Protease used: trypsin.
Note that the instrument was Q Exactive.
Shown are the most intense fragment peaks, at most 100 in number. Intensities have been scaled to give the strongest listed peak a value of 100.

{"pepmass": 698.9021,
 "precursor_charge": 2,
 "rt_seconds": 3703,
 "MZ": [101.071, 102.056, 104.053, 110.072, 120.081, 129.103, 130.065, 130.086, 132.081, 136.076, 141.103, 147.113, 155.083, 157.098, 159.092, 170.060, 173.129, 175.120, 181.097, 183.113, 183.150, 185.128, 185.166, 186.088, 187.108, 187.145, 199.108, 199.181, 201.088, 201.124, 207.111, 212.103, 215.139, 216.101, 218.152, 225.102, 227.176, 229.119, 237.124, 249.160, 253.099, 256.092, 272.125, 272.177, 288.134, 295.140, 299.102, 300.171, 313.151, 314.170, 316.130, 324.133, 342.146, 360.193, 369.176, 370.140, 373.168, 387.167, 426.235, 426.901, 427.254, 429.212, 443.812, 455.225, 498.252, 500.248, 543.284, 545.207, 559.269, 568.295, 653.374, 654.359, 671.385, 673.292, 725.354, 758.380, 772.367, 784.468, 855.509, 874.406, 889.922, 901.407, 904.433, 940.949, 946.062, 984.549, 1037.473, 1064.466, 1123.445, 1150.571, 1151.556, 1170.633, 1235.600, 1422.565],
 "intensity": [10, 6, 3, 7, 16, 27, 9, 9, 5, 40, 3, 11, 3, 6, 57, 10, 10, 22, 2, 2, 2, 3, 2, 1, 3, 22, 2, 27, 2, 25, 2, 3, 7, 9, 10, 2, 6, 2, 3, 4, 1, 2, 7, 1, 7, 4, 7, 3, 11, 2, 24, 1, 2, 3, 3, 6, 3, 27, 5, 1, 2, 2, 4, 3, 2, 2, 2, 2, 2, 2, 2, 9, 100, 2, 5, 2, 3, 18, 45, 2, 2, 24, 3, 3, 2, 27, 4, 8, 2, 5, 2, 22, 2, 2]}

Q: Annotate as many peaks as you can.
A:
671.39,y6
159.09,imm. W
855.51,y8
984.55,y9
387.17,internal WEA
199.18,a2
316.13,internal WE
175.12,y1
1170.63,y10
784.47,y7
313.15,internal PSQ
101.07,imm. Q
654.36,y6-NH3
288.13,internal WE-CO
227.18,b2
102.06,imm. E
426.24,internal IPSQ
295.14,internal PSQ-H2O
300.17,internal IW
185.13,internal AI
201.09,internal EA
314.17,internal EAI
653.37,y6-H2O
500.25,internal IWEA
429.21,internal IWE
272.18,internal IW-CO

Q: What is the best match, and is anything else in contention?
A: LIWEAIPSQIAR, almost certain, 99%

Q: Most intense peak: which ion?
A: Identity of m/z 671.385: y6 - the last 6 residues (PSQIAR), charge 1+.